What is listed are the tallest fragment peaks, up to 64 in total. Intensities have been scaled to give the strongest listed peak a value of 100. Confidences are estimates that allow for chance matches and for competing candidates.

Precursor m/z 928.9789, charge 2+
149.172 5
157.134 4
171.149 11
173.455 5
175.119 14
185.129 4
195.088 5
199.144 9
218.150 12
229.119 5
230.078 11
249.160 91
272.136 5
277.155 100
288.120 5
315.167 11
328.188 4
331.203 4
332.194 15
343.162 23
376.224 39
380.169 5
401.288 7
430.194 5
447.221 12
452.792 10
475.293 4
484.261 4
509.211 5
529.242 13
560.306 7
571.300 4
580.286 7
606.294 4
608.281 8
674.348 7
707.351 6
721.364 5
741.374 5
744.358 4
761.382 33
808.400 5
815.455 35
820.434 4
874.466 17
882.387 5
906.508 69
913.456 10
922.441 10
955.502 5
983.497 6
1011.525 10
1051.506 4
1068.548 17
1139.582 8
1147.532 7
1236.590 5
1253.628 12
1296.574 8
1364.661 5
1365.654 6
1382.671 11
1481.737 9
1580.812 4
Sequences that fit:
1. YIVVENAGHISNLDNAK, probability 0.99
Bonds covered: 14 of 16
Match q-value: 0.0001
Protein match: Hydrolase, alpha/beta domain protein (HMPREF0397_0973, D5RCN8)
Residues: 232-248
Protein's organism: Fusobacterium nucleatum
Marked peaks: 171.15 (internal VV-CO), 195.09 (internal GH), 199.14 (internal VV), 218.15 (y2), 229.12 (internal VE), 230.08 (internal DN), 249.16 (a2), 277.16 (b2), 315.17 (y3-NH3), 328.19 (internal VVE), 332.19 (y3), 343.16 (internal VEN), 376.22 (b3), 380.17 (internal NAGH), 430.19 (y4-NH3), 447.22 (y4), 475.29 (b4), 560.31 (y5), 674.35 (y6), 741.37 (y14++), 744.36 (y7-NH3), 761.38 (y7), 874.47 (y8), 955.50 (a9), 983.50 (b9), 1011.53 (y9), 1068.55 (y10), 1139.58 (y11), 1236.59 (y12-NH3), 1253.63 (y12), 1364.66 (y13-H2O), 1365.65 (y13-NH3), 1382.67 (y13), 1481.74 (y14), 1580.81 (y15)

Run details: In terms of species, the sample is from Fusobacterium nucleatum subsp. nucleatum ATCC 23726. Recorded for this sample: strain: ATCC 23726; material: cells; genome: NZ_CP028109.1. The enzyme used for digestion was trypsin. Instrument = Orbitrap Fusion; fragmentation = HCD.